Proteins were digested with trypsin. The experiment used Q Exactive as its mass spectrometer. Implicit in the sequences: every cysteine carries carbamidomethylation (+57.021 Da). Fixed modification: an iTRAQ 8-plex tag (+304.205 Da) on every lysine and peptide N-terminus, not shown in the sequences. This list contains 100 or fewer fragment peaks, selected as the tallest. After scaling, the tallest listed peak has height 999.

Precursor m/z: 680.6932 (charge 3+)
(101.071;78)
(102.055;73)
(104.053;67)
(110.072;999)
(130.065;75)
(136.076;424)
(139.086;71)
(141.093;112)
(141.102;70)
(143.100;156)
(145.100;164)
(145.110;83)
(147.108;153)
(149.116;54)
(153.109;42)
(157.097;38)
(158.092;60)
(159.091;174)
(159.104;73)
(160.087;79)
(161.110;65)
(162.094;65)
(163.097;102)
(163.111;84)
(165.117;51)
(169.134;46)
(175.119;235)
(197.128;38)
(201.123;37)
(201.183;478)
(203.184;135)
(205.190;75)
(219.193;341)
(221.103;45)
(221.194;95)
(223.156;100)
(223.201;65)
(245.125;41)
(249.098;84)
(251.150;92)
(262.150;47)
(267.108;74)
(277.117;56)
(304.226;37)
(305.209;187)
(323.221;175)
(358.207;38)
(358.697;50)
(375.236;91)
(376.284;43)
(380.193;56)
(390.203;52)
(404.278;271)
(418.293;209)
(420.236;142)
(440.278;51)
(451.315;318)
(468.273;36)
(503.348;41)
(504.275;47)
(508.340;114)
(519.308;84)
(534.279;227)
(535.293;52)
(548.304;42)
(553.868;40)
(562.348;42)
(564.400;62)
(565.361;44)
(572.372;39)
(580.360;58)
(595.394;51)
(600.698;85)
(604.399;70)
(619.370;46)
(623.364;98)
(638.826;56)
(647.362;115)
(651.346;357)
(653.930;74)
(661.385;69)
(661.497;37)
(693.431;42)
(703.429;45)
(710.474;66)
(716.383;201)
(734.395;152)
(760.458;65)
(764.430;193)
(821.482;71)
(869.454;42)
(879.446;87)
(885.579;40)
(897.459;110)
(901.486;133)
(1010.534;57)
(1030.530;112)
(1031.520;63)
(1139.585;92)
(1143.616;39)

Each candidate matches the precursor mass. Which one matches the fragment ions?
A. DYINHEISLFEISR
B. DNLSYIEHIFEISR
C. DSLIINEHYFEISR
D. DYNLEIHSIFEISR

B, which is DNLSYIEHIFEISR.

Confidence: very strong
Marked peaks: [(110.07, "imm(H)"), (136.08, "imm(Y)"), (651.35, "y(5)"), (175.12, "y(1)"), (534.28, "b(2)"), (716.38, "b(4)-H2O"), (764.43, "y(6)"), (305.21, "cleaved tag"), (734.40, "b(4)"), (420.24, "b(1)"), (901.49, "y(7)"), (647.36, "b(3)"), (1030.53, "y(8)"), (897.46, "b(5)"), (1139.59, "b(7)"), (375.24, "y(3)"), (879.45, "b(5)-H2O"), (102.06, "imm(E)"), (158.09, "y(1)-NH3"), (1010.53, "b(6)"), (380.19, "int. IEH"), (638.83, "b(8)++"), (390.20, "int. IFE"), (262.15, "y(2)"), (504.28, "y(4)"), (619.37, "a(3)"), (245.13, "y(2)-NH3"), (1143.62, "y(9)"), (358.21, "y(3)-NH3")]